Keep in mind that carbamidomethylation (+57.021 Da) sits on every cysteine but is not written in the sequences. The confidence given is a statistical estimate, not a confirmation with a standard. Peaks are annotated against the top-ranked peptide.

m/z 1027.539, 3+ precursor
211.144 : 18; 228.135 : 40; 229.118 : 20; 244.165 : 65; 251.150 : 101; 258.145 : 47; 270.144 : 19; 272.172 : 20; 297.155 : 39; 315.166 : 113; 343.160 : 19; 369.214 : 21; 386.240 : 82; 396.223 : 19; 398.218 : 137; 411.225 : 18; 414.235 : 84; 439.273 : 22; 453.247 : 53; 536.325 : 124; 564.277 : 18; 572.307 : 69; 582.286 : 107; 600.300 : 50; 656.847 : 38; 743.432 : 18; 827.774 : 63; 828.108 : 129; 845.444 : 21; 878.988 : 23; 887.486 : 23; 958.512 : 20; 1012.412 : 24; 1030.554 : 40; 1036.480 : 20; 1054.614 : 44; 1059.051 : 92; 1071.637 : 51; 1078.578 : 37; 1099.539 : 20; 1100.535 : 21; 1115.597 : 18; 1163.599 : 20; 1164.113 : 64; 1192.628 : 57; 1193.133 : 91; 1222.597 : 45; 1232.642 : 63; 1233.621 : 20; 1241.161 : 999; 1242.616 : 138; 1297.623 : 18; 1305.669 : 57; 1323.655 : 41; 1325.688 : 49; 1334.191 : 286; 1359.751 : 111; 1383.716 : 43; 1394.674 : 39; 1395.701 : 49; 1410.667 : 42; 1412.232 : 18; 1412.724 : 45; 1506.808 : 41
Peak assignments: [(272.172, "y2 +PR"), (439.273, "y8++"), (1071.637, "y10 +PP"), (536.325, "y10++"), (887.486, "y17++"), (958.512, "y19++ +AA"), (1030.554, "y21++ +GS"), (1059.051, "y22++ +G"), (1115.597, "y23++ +L"), (1164.113, "y24++ +P"), (1192.628, "y25++ +G"), (1241.161, "y26++ +P"), (1305.669, "y27++ +E"), (1334.191, "y28++ +G"), (1383.716, "y29++ +V"), (1412.232, "y30++ +G"), (258.145, "b3 +SGL"), (315.166, "b4 +G"), (414.235, "b5 +V"), (600.300, "b7 +GE"), (1054.614, "y10-NH3"), (1232.642, "y26-NH3++"), (1325.688, "y28-NH3++"), (297.155, "b4-H2O"), (396.223, "b5-H2O"), (453.247, "b6-H2O"), (582.286, "b7-H2O"), (386.240, "a5"), (572.307, "a7"), (211.144, "int. PL"), (228.135, "int. GLG"), (343.160, "int. GVGE"), (1193.133, "y25++ iso1"), (1412.724, "y30++ iso1")]
Possible identities: {"SGLGVGEPGPLGGSAAGESQMGLPPPPAALRPR": "fairly confident, 90%"}
Modified residues: none | Elemental formula: C133H218N40O42S | Intensity explained: 68% | Protein's organism: Mus musculus | Measured neutral mass: 3079.595 Da | Order taken from the database: S1-L3, G13-S14, G17-L23, P26-R31, P32-R33

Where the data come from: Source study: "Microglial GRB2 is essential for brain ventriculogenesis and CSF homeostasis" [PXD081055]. The sample originates from Mus musculus. Recorded for this sample: material: whole brain; genotype: microglia-specific Grb2 knockout (Cx3cr1-Cre Grb2 fl/fl); health: hydrocephalus. Cleavage enzyme: trypsin. Data were collected with HCD fragmentation on Q Exactive Plus.